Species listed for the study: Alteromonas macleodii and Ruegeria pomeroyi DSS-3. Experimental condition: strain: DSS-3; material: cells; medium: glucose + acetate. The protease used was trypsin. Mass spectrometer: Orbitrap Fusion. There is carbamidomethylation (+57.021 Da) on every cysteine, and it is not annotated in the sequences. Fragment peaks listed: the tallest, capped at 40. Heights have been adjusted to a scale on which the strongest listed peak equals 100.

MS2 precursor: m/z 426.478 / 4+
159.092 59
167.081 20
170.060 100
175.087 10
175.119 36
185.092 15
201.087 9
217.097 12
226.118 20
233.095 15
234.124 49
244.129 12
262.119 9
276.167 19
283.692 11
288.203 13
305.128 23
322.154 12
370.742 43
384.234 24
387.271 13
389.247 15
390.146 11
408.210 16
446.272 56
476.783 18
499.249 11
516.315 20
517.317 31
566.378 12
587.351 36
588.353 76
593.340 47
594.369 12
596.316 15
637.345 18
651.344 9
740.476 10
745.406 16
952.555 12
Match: WYGTDKPDLRNPIK, 60%
Observed mass: 1701.883 Da
Annotation:
159.092 59 imm W
167.081 20 ?
170.060 100 ?
175.087 10 ?
175.119 36 ?
185.092 15 ?
201.087 9 ?
217.097 12 ?
226.118 20 ?
233.095 15 ?
234.124 49 ?
244.129 12 ?
262.119 9 ?
276.167 19 ?
283.692 11 ?
288.203 13 ?
305.128 23 ?
322.154 12 a2
370.742 43 y6 2+
384.234 24 ?
387.271 13 ?
389.247 15 ?
390.146 11 ?
408.210 16 ?
446.272 56 ?
476.783 18 y8 2+
499.249 11 ?
516.315 20 ?
517.317 31 ?
566.378 12 ?
587.351 36 ?
588.353 76 ?
593.340 47 ?
594.369 12 ?
596.316 15 ?
637.345 18 ?
651.344 9 ?
740.476 10 y6
745.406 16 ?
952.555 12 y8